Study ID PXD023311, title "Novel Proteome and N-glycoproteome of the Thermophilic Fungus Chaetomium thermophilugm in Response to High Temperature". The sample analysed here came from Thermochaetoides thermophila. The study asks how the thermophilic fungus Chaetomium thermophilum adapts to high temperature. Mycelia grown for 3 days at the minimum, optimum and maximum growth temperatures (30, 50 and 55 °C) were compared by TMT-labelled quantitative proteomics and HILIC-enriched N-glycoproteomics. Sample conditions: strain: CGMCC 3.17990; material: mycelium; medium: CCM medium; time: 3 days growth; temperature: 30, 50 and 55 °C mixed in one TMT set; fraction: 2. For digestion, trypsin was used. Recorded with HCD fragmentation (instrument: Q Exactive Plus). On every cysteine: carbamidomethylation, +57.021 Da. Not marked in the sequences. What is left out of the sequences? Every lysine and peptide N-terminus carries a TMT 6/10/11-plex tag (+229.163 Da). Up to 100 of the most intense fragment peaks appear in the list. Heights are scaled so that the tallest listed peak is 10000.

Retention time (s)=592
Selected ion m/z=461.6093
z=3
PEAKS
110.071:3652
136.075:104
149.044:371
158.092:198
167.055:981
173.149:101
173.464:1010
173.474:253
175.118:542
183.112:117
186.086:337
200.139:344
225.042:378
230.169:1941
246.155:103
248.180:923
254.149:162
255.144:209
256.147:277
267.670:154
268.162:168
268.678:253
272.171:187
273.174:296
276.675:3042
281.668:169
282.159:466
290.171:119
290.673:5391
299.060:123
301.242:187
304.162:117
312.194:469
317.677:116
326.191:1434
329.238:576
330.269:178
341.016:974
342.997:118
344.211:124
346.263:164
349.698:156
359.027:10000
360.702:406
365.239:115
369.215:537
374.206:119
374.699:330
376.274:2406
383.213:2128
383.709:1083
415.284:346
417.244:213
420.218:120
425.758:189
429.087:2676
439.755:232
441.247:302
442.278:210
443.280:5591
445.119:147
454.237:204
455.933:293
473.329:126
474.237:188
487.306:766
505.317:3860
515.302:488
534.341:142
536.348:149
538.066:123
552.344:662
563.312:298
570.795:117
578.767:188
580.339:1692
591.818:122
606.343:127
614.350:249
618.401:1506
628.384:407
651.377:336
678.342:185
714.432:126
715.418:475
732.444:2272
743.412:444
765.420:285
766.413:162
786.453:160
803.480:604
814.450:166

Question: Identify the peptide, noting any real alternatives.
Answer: VNHANIEK, almost certain

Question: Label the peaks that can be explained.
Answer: immonium H 110.071 | int. AN-CO 158.092 | int. AN 186.086 | cleaved tag 230.169 | b3-H2O^2+ 281.668 | b3-NH3^2+ 282.159 | b3^2+ 290.673 | a1 301.242 | b4-NH3^2+ 317.677 | b4^2+ 326.191 | b1 329.238 | b5-H2O^2+ 374.206 | b5-NH3^2+ 374.699 | y1 376.274 | b5^2+ 383.213 | a2 415.284 | b6^2+ 439.755 | b2 443.280 | precursor-NH3^3+ 455.933 | y2-H2O 487.306 | y2 505.317 | a3 552.344 | b3-NH3 563.312 | b3 580.339 | y3 618.401 | b4 651.377 | y4-H2O 714.432 | y4-NH3 715.418 | y4 732.444 | b5 765.420 | y5-NH3 786.453 | y5 803.480

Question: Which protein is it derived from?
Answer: DNA-directed RNA polymerase subunit (CTHT_0045300, G0S9C1, Chaetomium thermophilum), residues 407 to 414.

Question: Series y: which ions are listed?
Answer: y1, y2, y3, y4 and y5.

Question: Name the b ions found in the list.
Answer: b1, b2, b3, b4, b5 and b6.